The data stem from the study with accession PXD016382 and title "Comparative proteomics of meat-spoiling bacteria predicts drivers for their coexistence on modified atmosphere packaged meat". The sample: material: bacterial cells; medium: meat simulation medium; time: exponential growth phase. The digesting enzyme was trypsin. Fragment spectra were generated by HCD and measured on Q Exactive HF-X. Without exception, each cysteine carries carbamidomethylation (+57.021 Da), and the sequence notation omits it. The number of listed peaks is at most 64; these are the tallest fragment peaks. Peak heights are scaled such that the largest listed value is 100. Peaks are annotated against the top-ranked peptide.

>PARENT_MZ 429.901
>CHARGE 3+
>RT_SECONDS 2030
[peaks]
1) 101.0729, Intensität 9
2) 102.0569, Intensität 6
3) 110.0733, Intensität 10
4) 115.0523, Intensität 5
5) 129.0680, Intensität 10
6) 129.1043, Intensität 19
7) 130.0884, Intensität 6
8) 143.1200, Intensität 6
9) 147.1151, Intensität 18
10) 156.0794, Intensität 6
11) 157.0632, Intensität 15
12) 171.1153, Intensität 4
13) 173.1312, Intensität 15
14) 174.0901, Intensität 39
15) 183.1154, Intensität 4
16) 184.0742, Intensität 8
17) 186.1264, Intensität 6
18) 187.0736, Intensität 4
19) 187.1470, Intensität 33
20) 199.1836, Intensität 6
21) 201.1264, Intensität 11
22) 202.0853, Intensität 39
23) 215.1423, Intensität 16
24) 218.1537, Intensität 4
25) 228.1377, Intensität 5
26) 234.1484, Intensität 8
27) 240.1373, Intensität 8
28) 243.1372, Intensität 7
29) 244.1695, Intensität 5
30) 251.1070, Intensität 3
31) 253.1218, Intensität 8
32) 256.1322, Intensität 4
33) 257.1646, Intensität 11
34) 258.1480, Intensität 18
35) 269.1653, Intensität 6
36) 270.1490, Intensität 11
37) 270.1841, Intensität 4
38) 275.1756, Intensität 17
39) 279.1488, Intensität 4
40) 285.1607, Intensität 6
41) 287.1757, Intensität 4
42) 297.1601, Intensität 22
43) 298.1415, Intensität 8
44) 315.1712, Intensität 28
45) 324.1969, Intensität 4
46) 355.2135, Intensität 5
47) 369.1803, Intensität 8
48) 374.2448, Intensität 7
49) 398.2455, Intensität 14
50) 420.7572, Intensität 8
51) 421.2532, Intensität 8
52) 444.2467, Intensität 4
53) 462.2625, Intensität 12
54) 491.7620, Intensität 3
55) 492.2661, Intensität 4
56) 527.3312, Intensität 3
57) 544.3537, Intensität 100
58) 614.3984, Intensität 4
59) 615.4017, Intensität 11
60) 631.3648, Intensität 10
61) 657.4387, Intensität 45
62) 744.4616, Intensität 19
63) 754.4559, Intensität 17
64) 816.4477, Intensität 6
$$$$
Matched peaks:
147.1151: y1 +K
218.1537: y2 +A
355.2135: y3 +H
631.3648: y5 +YL
816.4477: y7 +GQ
215.1423: b2 +TL
129.1043: y1-H2O
130.0884: y1-NH3
201.1264: y2-NH3
187.1470: a2
101.0729: immonium Q
102.0569: immonium E
110.0733: immonium H
Possible identities: {"TLAGEGQYLHAK": 0.99}
Modified residues: none
Chemical formula: C57H90N16O18
Monoisotopic mass: 1286.6619 Da
Backbone bonds with an ion: 6 of 11
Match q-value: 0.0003
Protein: Pseudouridine synthase (rluD, A0A1D2LDF9)
Organism: Brochothrix thermosphacta
Measured neutral mass: 1286.681 Da
Order not shown by the fragments: T1-L2, A3-E5, G6-Q7, Y8-L9